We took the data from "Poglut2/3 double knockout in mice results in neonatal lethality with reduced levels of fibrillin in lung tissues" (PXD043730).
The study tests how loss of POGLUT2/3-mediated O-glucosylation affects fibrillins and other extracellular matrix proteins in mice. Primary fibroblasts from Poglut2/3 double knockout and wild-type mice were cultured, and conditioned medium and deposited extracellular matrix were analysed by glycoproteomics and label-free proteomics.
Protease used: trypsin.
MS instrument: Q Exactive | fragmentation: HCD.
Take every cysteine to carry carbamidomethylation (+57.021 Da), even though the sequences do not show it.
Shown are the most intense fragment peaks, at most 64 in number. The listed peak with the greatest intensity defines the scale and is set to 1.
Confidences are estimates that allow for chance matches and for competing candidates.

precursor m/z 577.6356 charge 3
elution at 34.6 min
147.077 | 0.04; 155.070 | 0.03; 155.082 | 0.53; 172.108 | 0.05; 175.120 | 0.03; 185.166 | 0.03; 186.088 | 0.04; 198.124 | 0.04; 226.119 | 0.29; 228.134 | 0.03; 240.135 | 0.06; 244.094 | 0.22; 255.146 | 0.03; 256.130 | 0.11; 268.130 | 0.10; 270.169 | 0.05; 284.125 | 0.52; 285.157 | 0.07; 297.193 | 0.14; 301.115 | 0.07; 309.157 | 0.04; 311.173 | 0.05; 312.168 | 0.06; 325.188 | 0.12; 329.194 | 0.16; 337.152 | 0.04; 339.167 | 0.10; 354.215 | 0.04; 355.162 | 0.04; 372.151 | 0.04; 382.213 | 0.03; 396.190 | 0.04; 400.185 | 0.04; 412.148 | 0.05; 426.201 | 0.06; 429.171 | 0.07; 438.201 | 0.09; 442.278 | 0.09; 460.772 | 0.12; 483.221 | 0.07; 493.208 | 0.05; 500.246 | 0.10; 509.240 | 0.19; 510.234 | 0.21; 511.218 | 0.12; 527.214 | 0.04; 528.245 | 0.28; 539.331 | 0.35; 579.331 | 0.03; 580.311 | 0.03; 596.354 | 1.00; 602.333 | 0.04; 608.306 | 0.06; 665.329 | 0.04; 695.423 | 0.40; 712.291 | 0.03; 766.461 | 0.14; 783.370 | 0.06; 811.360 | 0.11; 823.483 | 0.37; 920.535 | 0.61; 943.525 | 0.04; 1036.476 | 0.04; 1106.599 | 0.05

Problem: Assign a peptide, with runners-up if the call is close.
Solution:
* AGDQGVPGEPGAVGPLGPR, 0.99

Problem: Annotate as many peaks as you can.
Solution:
PG internal: 155.082
y1: 175.120
QG internal: 186.088
PGA internal: 226.119
GAV internal: 228.134
b3: 244.094
y2-NH3: 255.146
y5^2: 270.169
PGE internal: 284.125
QGV internal: 285.157
GDQ internal: 301.115
GVPG internal: 311.173
y3-NH3: 312.168
PGAV internal: 325.188
y3: 329.194
EPGA internal: 355.162
b4: 372.151
QGVP internal: 382.213
DQGV internal: 400.185
b5-NH3: 412.148
b5: 429.171
PGEPG internal: 438.201
y4: 442.278
y10^2: 460.772
a6: 500.246
PGEPGA internal: 509.240
b6-H2O: 510.234
b6-NH3: 511.218
b6: 528.245
y5: 539.331
y6-NH3: 579.331
y6: 596.354
y13^2: 602.333
y7: 695.423
y8: 766.461
a9: 783.370
b9: 811.360
y9: 823.483
y10: 920.535
b12: 1036.476
y12: 1106.599

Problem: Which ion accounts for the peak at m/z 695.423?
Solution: The peak at m/z 695.423 comes from y7, that is, the last 7 residues (VGPLGPR), charge 1+.